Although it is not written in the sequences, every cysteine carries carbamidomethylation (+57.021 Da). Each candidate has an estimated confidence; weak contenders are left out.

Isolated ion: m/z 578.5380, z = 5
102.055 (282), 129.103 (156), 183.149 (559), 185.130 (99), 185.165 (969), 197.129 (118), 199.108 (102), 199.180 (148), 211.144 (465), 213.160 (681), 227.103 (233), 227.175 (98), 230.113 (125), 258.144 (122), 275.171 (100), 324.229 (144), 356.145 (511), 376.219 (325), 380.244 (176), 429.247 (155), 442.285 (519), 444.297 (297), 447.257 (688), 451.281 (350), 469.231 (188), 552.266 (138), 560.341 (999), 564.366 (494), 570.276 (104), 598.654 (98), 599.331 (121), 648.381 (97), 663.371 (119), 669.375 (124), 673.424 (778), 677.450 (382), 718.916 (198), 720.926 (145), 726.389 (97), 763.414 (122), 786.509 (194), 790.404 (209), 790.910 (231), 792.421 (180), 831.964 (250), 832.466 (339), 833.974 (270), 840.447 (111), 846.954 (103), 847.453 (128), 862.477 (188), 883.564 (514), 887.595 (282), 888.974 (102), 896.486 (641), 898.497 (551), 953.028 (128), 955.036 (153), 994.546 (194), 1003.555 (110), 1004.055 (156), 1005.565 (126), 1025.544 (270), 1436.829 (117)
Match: VLVAQHDVYKGLLPEELTPLILATQK
Confidence: 0.99
Also possible: none found
Mods: none
Precursor mass error: +3.9 ppm
Share of listed intensity explained: 71%
Cleavages seen: 16 of 25
From protein: Electron transfer flavoprotein subunit alpha, mitochondrial (ETFA, P13804)
Measured neutral mass: 2887.654 Da
Residues whose order the peaks leave open: V1-L2, V3-H6, K10-L13, P14-E15, Q25-K26
Assignments: 102.055 is imm E | 129.103 is y(1)-18 | 183.149 is internal LP-28 | 185.130 is internal LA | 185.165 is a(2) | 199.108 is internal TP | 199.180 is internal LL-28 | 211.144 is internal LP | 213.160 is b(2) | 227.103 is internal PE | 227.175 is internal LL | 230.113 is internal TQ | 258.144 is y(2)-17 | 275.171 is y(2) | 324.229 is internal LLP | 356.145 is internal PEE | 376.219 is y(3) | 429.247 is y(4)-18 | 442.285 is y(8)^2 | 447.257 is y(4) | 469.231 is internal LPEE | 560.341 is y(5) | 570.276 is internal PEELT | 648.381 is b(6) | 669.375 is b(18)^3 | 673.424 is y(6) | 718.916 is b(13)^2 | 763.414 is b(7) | 786.509 is y(7) | 831.964 is b(15)^2 | 832.466 is b(15)^2 13C | 862.477 is b(8) | 883.564 is y(8) | 896.486 is b(16)^2 | 953.028 is b(17)^2 | 994.546 is b(18)-18^2 | 1003.555 is b(18)^2 | 1004.055 is b(18)^2 13C | 1025.544 is b(9) | 1436.829 is b(13)

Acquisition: Biological source: Homo sapiens. Experimental condition: extract: whole proteome; method: triplex SILAC (light/medium/heavy), basic reversed-phase fractionation, Q Exactive; silac mix: light DMSO, medium lenalidomide 1 uM, heavy lenalidomide 10 uM; fraction: 07. Protein digestion was performed with trypsin. The data were collected using HCD fragmentation.